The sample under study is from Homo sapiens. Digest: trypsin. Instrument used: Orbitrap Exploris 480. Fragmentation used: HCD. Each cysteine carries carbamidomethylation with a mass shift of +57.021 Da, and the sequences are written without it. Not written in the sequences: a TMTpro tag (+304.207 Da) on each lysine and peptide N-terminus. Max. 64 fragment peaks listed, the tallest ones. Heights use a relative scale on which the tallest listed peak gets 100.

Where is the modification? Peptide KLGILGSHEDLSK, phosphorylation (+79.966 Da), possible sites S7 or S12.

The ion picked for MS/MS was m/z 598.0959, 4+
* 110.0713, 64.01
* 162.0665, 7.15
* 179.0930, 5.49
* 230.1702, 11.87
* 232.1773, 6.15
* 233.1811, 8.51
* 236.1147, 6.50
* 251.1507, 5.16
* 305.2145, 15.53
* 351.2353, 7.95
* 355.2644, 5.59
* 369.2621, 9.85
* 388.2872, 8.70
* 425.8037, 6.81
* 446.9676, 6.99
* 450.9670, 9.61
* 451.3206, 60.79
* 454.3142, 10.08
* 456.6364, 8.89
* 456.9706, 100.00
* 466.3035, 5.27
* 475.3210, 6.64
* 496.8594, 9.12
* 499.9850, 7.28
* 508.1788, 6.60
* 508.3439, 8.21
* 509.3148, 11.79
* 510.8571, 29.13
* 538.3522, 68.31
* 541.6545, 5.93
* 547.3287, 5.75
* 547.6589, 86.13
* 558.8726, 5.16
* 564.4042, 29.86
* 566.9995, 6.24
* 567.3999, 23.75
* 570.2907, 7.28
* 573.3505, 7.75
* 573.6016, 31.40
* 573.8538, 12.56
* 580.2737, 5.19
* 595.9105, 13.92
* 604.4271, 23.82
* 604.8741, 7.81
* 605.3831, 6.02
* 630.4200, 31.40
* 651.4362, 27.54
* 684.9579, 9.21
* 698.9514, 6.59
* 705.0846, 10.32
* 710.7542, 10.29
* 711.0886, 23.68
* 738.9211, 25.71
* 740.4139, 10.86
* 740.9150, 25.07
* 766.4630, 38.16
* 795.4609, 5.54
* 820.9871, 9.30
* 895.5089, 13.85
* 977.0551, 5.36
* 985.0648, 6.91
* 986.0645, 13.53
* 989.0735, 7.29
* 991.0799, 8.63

There is a fit between y2 at 538.3522, y3 at 651.4362 and y4 at 766.4630 and S7, and none between y2 at 538.3522, y3 at 651.4362 and y4 at 766.4630 and S12. The location is S7: KLGILGS[Phospho]HEDLSK.

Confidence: 0.99
Labelled peaks:
m/z 110.07: H immonium
m/z 305.21: tag ion
m/z 369.26: b1²⁺
m/z 425.80: b2²⁺
m/z 451.32: y1
m/z 454.31: b3²⁺
m/z 510.86: b4²⁺
m/z 538.35: y2
m/z 567.40: b5²⁺
m/z 573.60: precursor-H3PO4⁴⁺
m/z 573.85: precursor-H3PO4⁴⁺ M+1
m/z 595.91: b6²⁺
m/z 630.42: b7-H3PO4²⁺
m/z 651.44: y3
m/z 698.95: b8-H3PO4²⁺
m/z 766.46: y4
m/z 820.99: b10-H3PO4²⁺
m/z 895.51: y5